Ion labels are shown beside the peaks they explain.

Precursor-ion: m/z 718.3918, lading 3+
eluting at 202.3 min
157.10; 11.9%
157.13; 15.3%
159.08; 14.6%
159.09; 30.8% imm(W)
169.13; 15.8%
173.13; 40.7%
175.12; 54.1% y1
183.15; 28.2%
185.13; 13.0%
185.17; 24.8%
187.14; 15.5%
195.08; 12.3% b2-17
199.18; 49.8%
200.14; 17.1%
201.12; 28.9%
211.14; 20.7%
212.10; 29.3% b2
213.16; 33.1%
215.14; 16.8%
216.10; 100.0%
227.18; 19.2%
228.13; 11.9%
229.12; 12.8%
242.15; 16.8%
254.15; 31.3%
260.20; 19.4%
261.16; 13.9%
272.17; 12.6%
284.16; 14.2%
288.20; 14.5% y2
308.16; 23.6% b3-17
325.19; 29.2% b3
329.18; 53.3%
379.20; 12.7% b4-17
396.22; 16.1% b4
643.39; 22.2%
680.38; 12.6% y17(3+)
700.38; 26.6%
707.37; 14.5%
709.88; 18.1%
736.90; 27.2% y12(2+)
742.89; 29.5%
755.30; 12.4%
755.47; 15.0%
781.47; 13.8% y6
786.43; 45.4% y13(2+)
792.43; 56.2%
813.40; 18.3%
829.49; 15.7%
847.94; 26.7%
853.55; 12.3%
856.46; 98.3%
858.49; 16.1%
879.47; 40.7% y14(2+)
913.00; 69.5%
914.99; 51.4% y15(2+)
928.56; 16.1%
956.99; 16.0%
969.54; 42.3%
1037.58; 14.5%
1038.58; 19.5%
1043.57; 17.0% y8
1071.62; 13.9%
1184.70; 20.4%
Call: NPLAWVNTTIFDHKDILR
Confidence: 99%
Modified residues: none
Formula: C99H153N27O27
Bond coverage: 10 of 17
Protein match: phosphatidylinositol 3-kinase (Pi3K92E, H1ZY88)
Protein positions: 451-468
Taxon: Drosophila melanogaster
Order not fixed by the main ion series: N7-I10, F11-D12, H13-I16

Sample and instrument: Organism of origin: Drosophila melanogaster. Sample conditions: strain: S2R+; material: cells; genotype: control knockdown (lacZ dsRNA). Digest: trypsin. Instrument: Q Exactive Plus, HCD.